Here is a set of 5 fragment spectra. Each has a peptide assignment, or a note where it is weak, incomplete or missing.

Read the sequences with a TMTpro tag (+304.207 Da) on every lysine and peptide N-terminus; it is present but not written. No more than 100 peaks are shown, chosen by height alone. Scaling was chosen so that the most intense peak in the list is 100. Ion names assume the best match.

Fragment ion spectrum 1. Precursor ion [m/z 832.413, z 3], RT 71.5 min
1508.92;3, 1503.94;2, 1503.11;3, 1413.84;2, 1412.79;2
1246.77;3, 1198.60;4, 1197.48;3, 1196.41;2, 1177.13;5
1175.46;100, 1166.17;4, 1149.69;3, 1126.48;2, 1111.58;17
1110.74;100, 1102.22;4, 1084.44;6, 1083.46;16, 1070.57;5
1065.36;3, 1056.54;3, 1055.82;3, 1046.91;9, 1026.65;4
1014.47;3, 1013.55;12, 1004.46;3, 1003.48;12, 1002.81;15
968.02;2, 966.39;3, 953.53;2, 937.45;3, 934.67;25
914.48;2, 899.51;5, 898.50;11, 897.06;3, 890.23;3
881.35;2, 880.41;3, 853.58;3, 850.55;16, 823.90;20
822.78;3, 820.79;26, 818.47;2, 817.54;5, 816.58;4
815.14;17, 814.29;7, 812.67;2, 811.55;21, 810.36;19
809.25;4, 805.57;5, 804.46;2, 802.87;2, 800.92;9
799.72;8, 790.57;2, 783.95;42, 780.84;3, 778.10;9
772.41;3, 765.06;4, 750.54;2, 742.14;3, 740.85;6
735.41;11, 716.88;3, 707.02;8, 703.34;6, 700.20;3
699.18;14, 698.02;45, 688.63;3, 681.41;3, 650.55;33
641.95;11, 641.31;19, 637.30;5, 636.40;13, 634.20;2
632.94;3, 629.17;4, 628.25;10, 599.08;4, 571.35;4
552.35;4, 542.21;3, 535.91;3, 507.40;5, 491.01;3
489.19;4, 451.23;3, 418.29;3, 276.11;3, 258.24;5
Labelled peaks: 276.11 [y2+]; 628.25 [y5+]; 898.50 [y8+]; 1083.46 [y10+]; 542.21 [y10++]; 897.06 [y16++]; 968.02 [y18++]; 703.34 [b4+]; 850.55 [b5+]; 1013.55 [b6+]; 1070.57 [b7+]; 1198.60 [b8+]; 650.55 [b9++]; 1412.79 [b10+]; 735.41 [b11++]; 934.67 [b15++]; 1002.81 [b16++]; 1046.91 [b17++]; 1110.74 [b18++]; 1175.46 [b19++]; 810.36 [y7-NH3+]; 880.41 [y8-H2O+]; 698.02 [b10-H2O++]; 629.17 [y5+ M+1]; 899.51 [y8+ M+1]; 1014.47 [b6+ M+1]; 1084.44 [y10+ M+1]; 1413.84 [b10+ M+1]
Ranking:
1. QQAAFYGQTLGQAQAHSQEQ: 0.99
Elemental formula: C101[13C]7H164N30[15N]2O36; Stretches of unproven order: Q1-Q2, A13-A15

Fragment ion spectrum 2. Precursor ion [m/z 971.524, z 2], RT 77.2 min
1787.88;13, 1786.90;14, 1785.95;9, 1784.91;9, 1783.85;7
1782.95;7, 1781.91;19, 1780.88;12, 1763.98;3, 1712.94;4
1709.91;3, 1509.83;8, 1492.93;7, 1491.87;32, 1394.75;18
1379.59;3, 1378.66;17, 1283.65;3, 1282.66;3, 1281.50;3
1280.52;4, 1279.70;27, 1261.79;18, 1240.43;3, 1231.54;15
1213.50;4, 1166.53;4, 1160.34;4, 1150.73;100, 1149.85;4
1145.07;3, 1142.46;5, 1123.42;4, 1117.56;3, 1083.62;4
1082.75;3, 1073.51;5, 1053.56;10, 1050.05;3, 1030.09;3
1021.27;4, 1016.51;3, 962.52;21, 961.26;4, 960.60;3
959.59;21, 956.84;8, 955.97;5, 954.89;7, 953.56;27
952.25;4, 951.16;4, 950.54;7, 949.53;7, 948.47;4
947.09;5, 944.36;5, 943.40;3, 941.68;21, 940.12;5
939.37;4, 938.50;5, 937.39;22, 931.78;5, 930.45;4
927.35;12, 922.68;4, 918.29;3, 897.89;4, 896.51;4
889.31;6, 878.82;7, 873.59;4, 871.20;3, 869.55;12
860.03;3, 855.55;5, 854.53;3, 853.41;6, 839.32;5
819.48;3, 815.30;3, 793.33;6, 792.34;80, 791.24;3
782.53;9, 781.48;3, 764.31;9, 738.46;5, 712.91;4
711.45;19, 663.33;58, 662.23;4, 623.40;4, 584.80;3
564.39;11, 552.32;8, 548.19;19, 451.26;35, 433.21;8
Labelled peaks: 451.26 [y1+]; 564.39 [y2+]; 711.45 [y3+]; 782.53 [y4+]; 869.55 [y5+]; 1053.56 [y7+]; 1150.73 [y8+]; 1279.70 [y9+]; 1394.75 [y10+]; 1509.83 [y11+]; 433.21 [b1+]; 548.19 [b2+]; 663.33 [b3+]; 792.34 [b4+]; 889.31 [b5+]; 1073.51 [b7+]; 1231.54 [b9+]; 1378.66 [b10+]; 1491.87 [b11+]; 1261.79 [y9-H2O+]; 1142.46 [b8-H2O+]; 1213.50 [b9-H2O+]; 764.31 [a4+]; 962.52 [p-H2O++]; 793.33 [b4+ M+1]; 1280.52 [y9+ M+1]; 1379.59 [b10+ M+1]; 1492.93 [b11+ M+1]
Ranking:
1. QDDEPPSSAFIK: 0.99
Elemental formula: C74[13C]14H138N16[15N]4O28; Stretches of unproven order: P6-S7

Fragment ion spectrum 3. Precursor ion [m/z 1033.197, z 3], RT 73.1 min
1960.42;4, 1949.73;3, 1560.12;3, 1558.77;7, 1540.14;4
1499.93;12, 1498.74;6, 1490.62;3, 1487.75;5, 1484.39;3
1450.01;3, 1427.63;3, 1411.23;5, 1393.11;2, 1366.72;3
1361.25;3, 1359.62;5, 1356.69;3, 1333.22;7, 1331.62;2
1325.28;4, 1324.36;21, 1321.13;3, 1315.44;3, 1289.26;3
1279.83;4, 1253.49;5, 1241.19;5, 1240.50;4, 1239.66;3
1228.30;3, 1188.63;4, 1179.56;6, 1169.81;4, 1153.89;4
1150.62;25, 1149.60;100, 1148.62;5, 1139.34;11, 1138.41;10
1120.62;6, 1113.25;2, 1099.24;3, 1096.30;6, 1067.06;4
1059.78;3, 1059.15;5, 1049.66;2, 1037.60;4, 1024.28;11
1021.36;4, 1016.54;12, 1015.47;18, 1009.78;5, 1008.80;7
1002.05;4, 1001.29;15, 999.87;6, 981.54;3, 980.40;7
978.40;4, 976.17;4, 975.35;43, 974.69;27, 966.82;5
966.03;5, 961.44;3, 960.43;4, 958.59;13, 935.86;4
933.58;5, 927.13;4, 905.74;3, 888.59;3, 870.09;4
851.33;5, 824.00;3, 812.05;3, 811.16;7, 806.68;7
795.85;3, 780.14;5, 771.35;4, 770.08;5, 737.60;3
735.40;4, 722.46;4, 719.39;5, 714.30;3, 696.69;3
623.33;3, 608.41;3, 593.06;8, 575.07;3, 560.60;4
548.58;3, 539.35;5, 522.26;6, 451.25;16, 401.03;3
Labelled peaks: 451.25 [y1+]; 522.26 [y2+]; 593.06 [y3+]; 722.46 [y4+]; 851.33 [y5+]; 1138.41 [y8+]; 870.09 [y14++]; 975.35 [y16++]; 1333.22 [y23++]; 719.39 [b4+]; 1149.60 [b8+]; 1359.62 [b10+]; 1487.75 [b11+]; 1558.77 [b12+]; 1324.36 [b23++ or y23-H2O++]; 1150.62 [b8+ M+1]
Ranking:
1. QAQSSTEIPLQAESGQGTEEEAAK: 0.99
Elemental formula: C117[13C]14H215N31[15N]4O50; Stretches of unproven order: A2-S4, S5-I8, P9-L10, E13-Q16, G17-E19

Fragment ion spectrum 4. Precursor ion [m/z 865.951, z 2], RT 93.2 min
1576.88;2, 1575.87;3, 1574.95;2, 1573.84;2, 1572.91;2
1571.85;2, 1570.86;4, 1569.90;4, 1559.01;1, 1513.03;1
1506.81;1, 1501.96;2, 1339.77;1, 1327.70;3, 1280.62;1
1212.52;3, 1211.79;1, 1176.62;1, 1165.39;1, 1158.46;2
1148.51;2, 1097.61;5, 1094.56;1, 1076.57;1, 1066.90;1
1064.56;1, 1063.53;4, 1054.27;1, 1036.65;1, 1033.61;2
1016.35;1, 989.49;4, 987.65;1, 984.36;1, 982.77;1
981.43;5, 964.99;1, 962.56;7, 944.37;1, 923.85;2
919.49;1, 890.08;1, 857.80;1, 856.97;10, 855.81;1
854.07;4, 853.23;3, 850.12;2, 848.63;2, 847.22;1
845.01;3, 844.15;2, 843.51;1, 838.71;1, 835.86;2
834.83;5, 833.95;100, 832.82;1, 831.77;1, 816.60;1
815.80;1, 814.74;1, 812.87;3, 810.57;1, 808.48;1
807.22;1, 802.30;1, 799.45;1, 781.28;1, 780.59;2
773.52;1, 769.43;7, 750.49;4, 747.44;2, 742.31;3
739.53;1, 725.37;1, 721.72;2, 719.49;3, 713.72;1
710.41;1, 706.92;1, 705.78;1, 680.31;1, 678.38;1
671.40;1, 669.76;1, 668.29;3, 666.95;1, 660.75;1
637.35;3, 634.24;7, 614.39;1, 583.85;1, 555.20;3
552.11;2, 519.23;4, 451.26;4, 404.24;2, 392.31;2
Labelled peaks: 742.31 [y6+]; 1097.61 [y9+]; 1212.52 [y10+]; 1327.70 [y11+]; 519.23 [b2+]; 634.24 [b3+]; 747.44 [b4+]; 989.49 [b6+]; 637.35 [y5-H2O+]; 719.49 [a4+]; 856.97 [p-H2O++]
Ranking:
1. VDDLLESYM[Oxidation]GIR: 0.90
Elemental formula: C69[13C]7H124N16[15N]2O25S; Stretches of unproven order: L5-E6, S7-R12

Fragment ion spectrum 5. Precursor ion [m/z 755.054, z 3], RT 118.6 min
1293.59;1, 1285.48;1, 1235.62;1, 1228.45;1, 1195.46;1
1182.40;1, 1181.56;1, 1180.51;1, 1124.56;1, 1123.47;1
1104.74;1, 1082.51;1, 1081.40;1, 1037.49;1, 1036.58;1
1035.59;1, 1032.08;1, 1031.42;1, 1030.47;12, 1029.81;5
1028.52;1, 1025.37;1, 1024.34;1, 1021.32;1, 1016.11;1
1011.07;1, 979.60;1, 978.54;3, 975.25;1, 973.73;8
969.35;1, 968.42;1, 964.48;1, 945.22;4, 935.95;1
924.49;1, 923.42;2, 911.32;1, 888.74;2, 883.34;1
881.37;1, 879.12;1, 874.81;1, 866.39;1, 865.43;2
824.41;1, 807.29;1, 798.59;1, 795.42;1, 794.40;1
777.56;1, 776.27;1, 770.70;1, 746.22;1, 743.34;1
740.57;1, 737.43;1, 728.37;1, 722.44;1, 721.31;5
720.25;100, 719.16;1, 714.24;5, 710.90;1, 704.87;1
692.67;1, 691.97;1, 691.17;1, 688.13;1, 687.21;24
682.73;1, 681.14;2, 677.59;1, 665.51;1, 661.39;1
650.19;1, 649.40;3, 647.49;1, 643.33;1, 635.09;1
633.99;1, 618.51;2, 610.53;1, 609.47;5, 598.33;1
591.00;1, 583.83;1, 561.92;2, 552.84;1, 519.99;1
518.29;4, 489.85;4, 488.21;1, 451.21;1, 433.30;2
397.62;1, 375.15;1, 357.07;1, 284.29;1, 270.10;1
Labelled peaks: 433.30 [b5++]; 978.54 [b6+]; 489.85 [b6++]; 518.29 [b7++]; 888.74 [b13++]; 945.22 [b14++]; 973.73 [b15++]; 1030.47 [b16++]; 687.21 [b16+++]; 720.25 [b17+++]; 609.47 [b9-H2O++]; 979.60 [b6+ M+1]
Ranking:
1. NDIFAIGSLM[Oxidation]DDYLGLVS: 0.60

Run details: The sample material stems from Mus musculus. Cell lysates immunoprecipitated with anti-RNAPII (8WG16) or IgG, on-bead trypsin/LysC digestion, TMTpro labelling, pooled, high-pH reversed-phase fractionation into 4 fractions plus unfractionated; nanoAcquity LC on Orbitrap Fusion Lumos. Sample conditions: strain: E14 embryonic stem cells, DPY30-mAID; material: cells; extract: immunoprecipitate; mixed conditions: vehicle (DMSO) 0 h and auxin 8 h; anti-RNA polymerase II and IgG control pull-downs. Enzymatic digestion was performed using trypsin. Instrument used: Orbitrap Fusion Lumos. Fragmentation used: CID. MS2 resolution: low (0.5 m/z tolerance).